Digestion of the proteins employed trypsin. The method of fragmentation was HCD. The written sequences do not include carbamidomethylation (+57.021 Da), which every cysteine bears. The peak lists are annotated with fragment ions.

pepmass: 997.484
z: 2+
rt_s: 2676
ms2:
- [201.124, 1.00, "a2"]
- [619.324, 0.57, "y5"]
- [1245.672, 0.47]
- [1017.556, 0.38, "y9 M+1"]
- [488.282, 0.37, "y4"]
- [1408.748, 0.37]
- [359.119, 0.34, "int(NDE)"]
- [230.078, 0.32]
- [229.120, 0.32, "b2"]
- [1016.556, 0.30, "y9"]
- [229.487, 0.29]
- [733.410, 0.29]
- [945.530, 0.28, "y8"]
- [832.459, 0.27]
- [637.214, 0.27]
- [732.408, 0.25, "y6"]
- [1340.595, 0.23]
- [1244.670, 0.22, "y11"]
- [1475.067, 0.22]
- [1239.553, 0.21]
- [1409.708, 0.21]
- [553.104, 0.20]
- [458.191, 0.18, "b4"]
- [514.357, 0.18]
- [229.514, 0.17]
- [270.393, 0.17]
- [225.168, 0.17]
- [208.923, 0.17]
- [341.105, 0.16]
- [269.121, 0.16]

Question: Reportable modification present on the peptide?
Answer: None.

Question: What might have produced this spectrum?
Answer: {"DINDEYDLANVIMNNLK": "near certain, 99%"}

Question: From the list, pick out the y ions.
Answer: y4, y5, y6, y8, y9 and y11.

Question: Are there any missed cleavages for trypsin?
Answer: None were missed.

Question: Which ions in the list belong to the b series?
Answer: b2 and b4.

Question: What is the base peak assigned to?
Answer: Peak at m/z 201.124, assigned a2: the first 2 residues (DI), charge 1+, minus CO.